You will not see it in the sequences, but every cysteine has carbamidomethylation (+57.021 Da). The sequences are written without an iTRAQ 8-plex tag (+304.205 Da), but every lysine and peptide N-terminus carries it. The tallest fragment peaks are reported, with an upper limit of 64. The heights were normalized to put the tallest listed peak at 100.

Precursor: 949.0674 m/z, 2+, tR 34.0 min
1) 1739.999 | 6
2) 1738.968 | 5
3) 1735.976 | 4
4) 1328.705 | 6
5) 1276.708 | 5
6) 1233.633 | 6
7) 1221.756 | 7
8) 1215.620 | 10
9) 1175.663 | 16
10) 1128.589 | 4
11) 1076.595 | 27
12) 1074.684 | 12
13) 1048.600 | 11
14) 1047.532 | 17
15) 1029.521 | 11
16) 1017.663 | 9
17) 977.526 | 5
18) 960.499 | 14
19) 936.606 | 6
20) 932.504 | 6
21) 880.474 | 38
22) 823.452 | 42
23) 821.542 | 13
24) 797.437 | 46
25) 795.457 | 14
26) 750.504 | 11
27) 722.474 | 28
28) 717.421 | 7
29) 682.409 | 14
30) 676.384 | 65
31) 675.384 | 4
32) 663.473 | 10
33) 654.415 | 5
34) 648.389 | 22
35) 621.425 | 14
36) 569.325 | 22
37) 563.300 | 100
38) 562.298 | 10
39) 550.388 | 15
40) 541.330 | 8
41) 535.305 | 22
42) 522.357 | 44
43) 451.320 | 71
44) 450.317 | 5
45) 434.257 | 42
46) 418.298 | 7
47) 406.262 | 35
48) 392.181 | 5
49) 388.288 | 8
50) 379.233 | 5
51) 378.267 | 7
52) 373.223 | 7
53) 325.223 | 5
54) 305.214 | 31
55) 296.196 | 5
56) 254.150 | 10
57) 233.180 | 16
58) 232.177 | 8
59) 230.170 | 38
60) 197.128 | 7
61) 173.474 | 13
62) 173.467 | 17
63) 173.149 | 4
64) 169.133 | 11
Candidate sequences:
1) EEIFGPVVTVAK | 99%
Mods: only the fixed ones
Molecular formula: C74[13C]14H145N19[15N]2O24
Monoisotopic mass: 1896.1182 Da
Matched intensity: 64%
Protein's organism: Saccharomyces cerevisiae
Precursor neutral mass: 1896.120 Da
Peak identities:
1) 1739.999 | 6 (unknown)
2) 1738.968 | 5 (unknown)
3) 1735.976 | 4 (unknown)
4) 1328.705 | 6 (unknown)
5) 1276.708 | 5 (b9)
6) 1233.633 | 6 (unknown)
7) 1221.756 | 7 (y9)
8) 1215.620 | 10 (unknown)
9) 1175.663 | 16 (b8)
10) 1128.589 | 4 (unknown)
11) 1076.595 | 27 (b7)
12) 1074.684 | 12 (y8)
13) 1048.600 | 11 (a7)
14) 1047.532 | 17 (unknown)
15) 1029.521 | 11 (unknown)
16) 1017.663 | 9 (y7)
17) 977.526 | 5 (b6)
18) 960.499 | 14 (unknown)
19) 936.606 | 6 (unknown)
20) 932.504 | 6 (unknown)
21) 880.474 | 38 (b5)
22) 823.452 | 42 (b4)
23) 821.542 | 13 (y5)
24) 797.437 | 46 (unknown)
25) 795.457 | 14 (a4)
26) 750.504 | 11 (unknown)
27) 722.474 | 28 (y4)
28) 717.421 | 7 (unknown)
29) 682.409 | 14 (unknown)
30) 676.384 | 65 (b3)
31) 675.384 | 4 (unknown)
32) 663.473 | 10 (unknown)
33) 654.415 | 5 (unknown)
34) 648.389 | 22 (a3)
35) 621.425 | 14 (y3)
36) 569.325 | 22 (unknown)
37) 563.300 | 100 (b2)
38) 562.298 | 10 (unknown)
39) 550.388 | 15 (unknown)
40) 541.330 | 8 (unknown)
41) 535.305 | 22 (a2)
42) 522.357 | 44 (y2)
43) 451.320 | 71 (y1)
44) 450.317 | 5 (unknown)
45) 434.257 | 42 (b1)
46) 418.298 | 7 (unknown)
47) 406.262 | 35 (a1)
48) 392.181 | 5 (unknown)
49) 388.288 | 8 (unknown)
50) 379.233 | 5 (unknown)
51) 378.267 | 7 (unknown)
52) 373.223 | 7 (unknown)
53) 325.223 | 5 (unknown)
54) 305.214 | 31 (intact tag)
55) 296.196 | 5 (internal-PVV)
56) 254.150 | 10 (internal-GPV)
57) 233.180 | 16 (unknown)
58) 232.177 | 8 (unknown)
59) 230.170 | 38 (unknown)
60) 197.128 | 7 (internal-PV)
61) 173.474 | 13 (unknown)
62) 173.467 | 17 (unknown)
63) 173.149 | 4 (unknown)
64) 169.133 | 11 (internal-PV-CO)

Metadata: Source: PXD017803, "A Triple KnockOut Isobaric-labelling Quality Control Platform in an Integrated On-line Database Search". The material is from Saccharomyces cerevisiae. Yeast digests labelled with TMTpro following the SL-TMT protocol; analysed on Orbitrap Fusion/Fusion Lumos by real-time search SPS-MS3 or high-resolution MS2. The proteins were cleaved with trypsin. Fragment ions were generated by HCD.